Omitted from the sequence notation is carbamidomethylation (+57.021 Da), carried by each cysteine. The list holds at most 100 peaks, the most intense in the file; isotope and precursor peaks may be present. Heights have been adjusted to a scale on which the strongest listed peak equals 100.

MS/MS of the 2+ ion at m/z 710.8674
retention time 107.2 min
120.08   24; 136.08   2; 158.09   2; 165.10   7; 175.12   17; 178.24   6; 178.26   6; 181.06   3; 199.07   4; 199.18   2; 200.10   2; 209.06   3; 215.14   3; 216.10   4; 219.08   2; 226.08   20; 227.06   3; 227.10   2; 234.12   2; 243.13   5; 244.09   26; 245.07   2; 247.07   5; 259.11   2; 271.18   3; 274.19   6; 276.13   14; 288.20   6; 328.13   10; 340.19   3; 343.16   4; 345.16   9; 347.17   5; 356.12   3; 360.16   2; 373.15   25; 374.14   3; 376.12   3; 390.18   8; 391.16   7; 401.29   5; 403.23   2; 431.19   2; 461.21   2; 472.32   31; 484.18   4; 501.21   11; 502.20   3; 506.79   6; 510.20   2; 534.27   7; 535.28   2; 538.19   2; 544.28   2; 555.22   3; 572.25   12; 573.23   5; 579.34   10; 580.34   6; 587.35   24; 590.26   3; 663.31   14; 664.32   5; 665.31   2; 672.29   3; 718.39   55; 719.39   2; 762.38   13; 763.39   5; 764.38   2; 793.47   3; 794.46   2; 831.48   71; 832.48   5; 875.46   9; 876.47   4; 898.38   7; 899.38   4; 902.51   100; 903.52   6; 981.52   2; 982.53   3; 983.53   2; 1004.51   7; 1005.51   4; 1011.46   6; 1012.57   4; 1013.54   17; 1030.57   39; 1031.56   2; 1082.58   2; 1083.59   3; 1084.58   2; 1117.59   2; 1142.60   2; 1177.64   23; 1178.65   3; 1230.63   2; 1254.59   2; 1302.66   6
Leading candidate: ENFQALMDALLR (very high)
Modified residues: none | Error: +1.6 ppm | Matched intensity: 70% | Backbone bonds with an ion: 10 of 11 | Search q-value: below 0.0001 | Precursor neutral mass: 1419.720 Da | Stretches of unproven order: E1-N2
Assigned peaks:
immonium F 120.08
y1-NH3 158.09
y1 175.12
internal QA 200.10
a2 216.10
internal MD-CO 219.08
b2-H2O 226.08
b2-NH3 227.06
b2 244.09
internal MD 247.07
y2-NH3 271.18
internal FQ 276.13
y2 288.20
internal FQA 347.17
internal LMD 360.16
b3-H2O 373.15
b3-NH3 374.14
internal NFQ 390.18
b3 391.16
y3 401.29
internal ALMD 431.19
internal NFQA 461.21
y4 472.32
b4-H2O 501.21
y9-H2O++ 506.79
b5-H2O 572.25
b5-NH3 573.23
y5 587.35
b5 590.26
y6 718.39
y7 831.48
y7 isotope 832.48
y8 902.51
y8 isotope 903.52
y9-NH3 1013.54
y9 1030.57
y10 1177.64
y10 isotope 1178.65

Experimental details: Species: Moorella thermoacetica ATCC 39073. Recorded for this sample: strain: ATCC 39073. Proteins were cut into peptides with trypsin. Peptides were fragmented with HCD and the spectra were recorded on Orbitrap Fusion Lumos.